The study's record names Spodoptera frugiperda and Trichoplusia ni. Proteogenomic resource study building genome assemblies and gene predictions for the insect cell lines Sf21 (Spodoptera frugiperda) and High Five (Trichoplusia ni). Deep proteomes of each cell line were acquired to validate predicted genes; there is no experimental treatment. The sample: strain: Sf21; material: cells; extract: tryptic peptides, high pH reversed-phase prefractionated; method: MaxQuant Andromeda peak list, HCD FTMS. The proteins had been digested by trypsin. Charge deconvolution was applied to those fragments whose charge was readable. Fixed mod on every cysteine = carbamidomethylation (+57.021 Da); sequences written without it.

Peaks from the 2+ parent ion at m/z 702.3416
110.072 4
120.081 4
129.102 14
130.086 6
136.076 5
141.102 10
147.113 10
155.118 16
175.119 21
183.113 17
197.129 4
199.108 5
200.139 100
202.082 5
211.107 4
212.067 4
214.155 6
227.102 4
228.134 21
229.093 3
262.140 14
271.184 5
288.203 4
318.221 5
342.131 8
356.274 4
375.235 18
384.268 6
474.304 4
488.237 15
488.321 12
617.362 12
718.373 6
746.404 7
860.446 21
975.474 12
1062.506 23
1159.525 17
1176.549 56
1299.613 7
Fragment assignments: 175.12 is y1 +R, 288.20 is y2 +L, 375.24 is y3 +S, 488.32 is y4 +I, 617.36 is y5 +E, 746.40 is y6 +E, 860.45 is y7 +N, 975.47 is y8 +D, 488.24 is y8^2, 1062.51 is y9 +S, 1176.55 is y10 +N, 228.13 is b2 +NI, 1159.53 is y10-NH3, 211.11 is b2-NH3, 200.14 is a2, 202.08 is int. NS
Top hit: NINSDNEEISLR 99%
PTMs: none | Bond coverage: 10 of 11 | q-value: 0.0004 | Observed mass: 1402.669 Da | Order not fixed by the main ion series: N1-I2